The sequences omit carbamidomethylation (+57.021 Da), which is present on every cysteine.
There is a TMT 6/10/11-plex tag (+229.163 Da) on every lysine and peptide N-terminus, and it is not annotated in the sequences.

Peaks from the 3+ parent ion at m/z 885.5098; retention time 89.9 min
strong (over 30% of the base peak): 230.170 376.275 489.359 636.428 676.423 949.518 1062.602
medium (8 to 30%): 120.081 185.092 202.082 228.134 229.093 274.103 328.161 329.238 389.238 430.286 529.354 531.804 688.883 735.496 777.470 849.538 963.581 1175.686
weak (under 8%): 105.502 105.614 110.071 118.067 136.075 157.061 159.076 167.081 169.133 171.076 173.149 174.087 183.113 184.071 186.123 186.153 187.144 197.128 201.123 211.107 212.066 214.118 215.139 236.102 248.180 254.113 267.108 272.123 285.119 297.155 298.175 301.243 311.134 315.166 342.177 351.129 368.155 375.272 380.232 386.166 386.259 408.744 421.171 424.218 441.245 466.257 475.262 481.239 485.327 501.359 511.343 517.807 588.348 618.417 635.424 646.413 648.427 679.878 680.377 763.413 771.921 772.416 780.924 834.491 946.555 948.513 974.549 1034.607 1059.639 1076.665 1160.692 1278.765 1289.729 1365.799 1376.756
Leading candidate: VTVFTGDILNSTTLNNVFIK
Match confidence: 99%
PTMs: only the fixed ones | Matched intensity: 81% | Bonds covered: 18 of 19 | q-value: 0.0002 | From protein: Arachidonate 12-lipoxygenase, 12R-type (LOC100706043, A0A669DJT9) | Observed mass: 2653.508 Da
Peak assignments: imm. F (120.081) | TG internal (159.076) | NS-CO internal (174.087) | TV-H2O internal (183.113) | NS-H2O internal (184.071) | NV-CO internal (186.123) | TL-CO internal (187.144) | TL-H2O internal (197.128) | TV internal (201.123) | NS internal (202.082) | NV internal (214.118) | TL internal (215.139) | LN internal (228.134) | NN internal (229.093) | intact tag (230.170) | TGD internal (274.103) | LNS-H2O internal (297.155) | a1 (301.243) | LNS internal (315.166) | NNV internal (328.161) | b1 (329.238) | LNN internal (342.177) | y1 (376.275) | FTGD internal (421.171) | b2 (430.286) | LNNV internal (441.245) | y2 (489.359) | a3 (501.359) | b3-H2O (511.343) | b3 (529.354) | y3-H2O (618.417) | y3 (636.428) | a4 (648.427) | b4 (676.423) | y4 (735.496) | b5 (777.470) | b6 (834.491) | y5 (849.538) | y6-NH3 (946.555) | b7 (949.518) | y6 (963.581) | a8 (1034.607) | y7-NH3 (1059.639) | b8 (1062.602) | y7 (1076.665) | y8-NH3 (1160.692) | b9 (1175.686) | y9 (1278.765) | b10 (1289.729) | y10 (1365.799) | b11 (1376.756)

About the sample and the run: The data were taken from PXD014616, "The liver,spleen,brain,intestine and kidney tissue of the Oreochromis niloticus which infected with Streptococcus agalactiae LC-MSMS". Organism of origin: Oreochromis niloticus niloticus. Recorded for this sample: fraction: 10. The protease used was trypsin. Instrument used: Q Exactive. Fragmentation used: HCD.